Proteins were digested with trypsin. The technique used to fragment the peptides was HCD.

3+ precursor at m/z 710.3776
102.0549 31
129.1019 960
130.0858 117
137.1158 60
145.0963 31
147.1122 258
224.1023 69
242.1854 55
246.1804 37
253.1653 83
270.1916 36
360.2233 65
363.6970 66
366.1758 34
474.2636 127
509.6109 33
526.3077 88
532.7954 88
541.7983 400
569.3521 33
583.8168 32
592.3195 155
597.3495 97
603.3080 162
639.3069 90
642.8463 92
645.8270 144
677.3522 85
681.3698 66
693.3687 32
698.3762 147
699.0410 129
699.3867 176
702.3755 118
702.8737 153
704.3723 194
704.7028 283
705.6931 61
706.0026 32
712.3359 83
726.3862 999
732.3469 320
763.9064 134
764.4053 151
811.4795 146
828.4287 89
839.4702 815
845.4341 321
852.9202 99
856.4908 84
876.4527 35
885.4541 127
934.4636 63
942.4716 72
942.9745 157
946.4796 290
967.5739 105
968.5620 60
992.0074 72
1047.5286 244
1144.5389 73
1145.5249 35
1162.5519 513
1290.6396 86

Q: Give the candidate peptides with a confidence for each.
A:
1. LRQQAEIKDTTLEENNVK | near certain, 99%

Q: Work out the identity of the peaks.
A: y(1) = 147.1122, y(2) = 246.1804, y(3) = 360.2233, y(4) = 474.2636, y(5) = 603.3080, y(6) = 732.3469, y(7) = 845.4341, y(8) = 946.4796, y(9) = 1047.5286, y(10) = 1162.5519, y(11) = 1290.6396, y(11)^2 = 645.8270, y(12)^2 = 702.3755, b(2) = 270.1916, b(4) = 526.3077, b(5) = 597.3495, b(6) = 726.3862, b(6)^2 = 363.6970, b(7) = 839.4702, b(8) = 967.5739, b(9)^2 = 541.7983, b(10)^2 = 592.3195, b(11)^2 = 642.8463, b(12)^2 = 699.3867, b(13)^2 = 763.9064, b(14)^2 = 828.4287, b(15)^2 = 885.4541, b(16)^2 = 942.4716, b(17)^2 = 992.0074, y(1)-H2O = 129.1019, y(1)-NH3 = 130.0858, y(10)-H2O = 1144.5389, y(10)-NH3 = 1145.5249, y(12)-H2O^2 = 693.3687, b(2)-NH3 = 253.1653, b(9)-H2O^2 = 532.7954, b(15)-H2O^2 = 876.4527, a(5) = 569.3521, a(7) = 811.4795, prec-H2O^3 = 704.3723, prec-NH3^3 = 704.7028, IK internal = 242.1854, E immonium = 102.0549, y(12)^2 isotope = 702.8737, b(13)^2 isotope = 764.4053, b(16)^2 isotope = 942.9745

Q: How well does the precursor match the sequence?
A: The m/z calculates to 710.3781, so the error is -0.7 ppm.

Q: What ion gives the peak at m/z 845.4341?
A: m/z 845.4341 is y(7): the last 7 residues (LEENNVK), charge 1+.